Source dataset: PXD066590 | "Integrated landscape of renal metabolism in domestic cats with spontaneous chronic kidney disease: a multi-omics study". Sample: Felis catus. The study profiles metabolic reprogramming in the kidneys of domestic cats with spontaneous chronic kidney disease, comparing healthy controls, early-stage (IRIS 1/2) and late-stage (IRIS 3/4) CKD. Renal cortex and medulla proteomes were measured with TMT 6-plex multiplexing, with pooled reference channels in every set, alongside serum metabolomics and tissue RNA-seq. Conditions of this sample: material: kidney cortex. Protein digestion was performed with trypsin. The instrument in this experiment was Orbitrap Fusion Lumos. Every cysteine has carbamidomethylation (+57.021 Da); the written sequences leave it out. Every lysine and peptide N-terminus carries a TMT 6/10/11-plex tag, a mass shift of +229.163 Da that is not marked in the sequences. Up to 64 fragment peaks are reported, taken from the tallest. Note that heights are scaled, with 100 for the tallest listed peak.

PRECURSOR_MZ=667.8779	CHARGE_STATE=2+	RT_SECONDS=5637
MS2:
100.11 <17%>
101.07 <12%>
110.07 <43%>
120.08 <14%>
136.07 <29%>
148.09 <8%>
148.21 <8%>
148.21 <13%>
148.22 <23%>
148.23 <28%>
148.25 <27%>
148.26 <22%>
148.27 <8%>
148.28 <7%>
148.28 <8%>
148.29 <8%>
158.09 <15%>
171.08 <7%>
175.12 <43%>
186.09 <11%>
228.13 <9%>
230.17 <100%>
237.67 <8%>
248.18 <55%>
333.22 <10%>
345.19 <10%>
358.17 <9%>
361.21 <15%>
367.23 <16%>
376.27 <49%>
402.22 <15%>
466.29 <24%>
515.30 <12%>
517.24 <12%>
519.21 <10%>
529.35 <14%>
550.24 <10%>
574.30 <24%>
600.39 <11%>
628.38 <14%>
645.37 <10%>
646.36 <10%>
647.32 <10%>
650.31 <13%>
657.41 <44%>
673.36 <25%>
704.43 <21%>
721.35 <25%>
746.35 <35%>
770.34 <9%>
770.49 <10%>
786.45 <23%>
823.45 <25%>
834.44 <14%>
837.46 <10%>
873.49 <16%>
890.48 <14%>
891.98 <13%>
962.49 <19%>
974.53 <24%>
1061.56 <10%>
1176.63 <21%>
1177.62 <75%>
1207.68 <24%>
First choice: MTGMALQVVR 99%
PTMs: only the fixed ones
Molecular formula: C54[13C]4H104N15[15N]O15S2
Theoretical neutral mass: 1333.7413 Da
Mass error: -0.0 ppm
Cleavages seen: 8 of 9
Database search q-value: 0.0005
Protein: Large ribosomal subunit protein bL12 oligomerization domain-containing protein (MRPL12, A0ABI7ZN58)
Location: 173-182
Organism: Felis catus
Residues the ladder does not order: G3-M4
Fragment annotation: 230.17 (intact tag), 175.12 (y1), 721.35 (b5), 974.53 (y9), 962.49 (b7), 873.49 (y8), 158.09 (y1-NH3), 361.21 (b1), 834.44 (b6), 650.31 (b4), 101.07 (Imm-Q), 1061.56 (b8), 333.22 (a1)